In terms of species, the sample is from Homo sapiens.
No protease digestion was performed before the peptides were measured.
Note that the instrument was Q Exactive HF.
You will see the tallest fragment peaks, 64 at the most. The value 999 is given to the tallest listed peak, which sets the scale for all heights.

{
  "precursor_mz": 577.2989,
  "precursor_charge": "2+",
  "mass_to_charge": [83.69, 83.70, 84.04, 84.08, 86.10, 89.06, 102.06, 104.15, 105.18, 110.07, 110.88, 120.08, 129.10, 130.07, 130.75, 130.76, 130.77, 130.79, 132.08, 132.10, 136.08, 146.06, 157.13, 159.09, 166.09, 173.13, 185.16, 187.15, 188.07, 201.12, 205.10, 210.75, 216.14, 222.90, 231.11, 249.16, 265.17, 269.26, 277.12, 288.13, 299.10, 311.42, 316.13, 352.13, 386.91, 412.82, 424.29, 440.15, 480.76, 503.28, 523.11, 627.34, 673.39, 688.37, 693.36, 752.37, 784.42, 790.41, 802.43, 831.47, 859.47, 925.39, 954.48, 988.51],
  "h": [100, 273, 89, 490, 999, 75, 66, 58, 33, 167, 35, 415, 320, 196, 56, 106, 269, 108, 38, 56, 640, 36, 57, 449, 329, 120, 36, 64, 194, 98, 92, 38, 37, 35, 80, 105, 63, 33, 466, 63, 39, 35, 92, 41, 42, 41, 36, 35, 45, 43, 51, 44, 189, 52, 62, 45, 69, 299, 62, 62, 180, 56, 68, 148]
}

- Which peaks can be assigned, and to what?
  166.09 = y1; 216.14 = b2; 673.39 = b6; 859.47 = b7; 988.51 = b8; 277.12 = y2-H2O; 831.47 = a7; 84.04 = imm. E-H2O; 84.08 = imm. K-NH3; 86.10 = imm. L/I; 102.06 = imm. E; 120.08 = imm. F; 159.09 = imm. W

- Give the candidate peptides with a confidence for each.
  KSKESIWEF (fairly confident)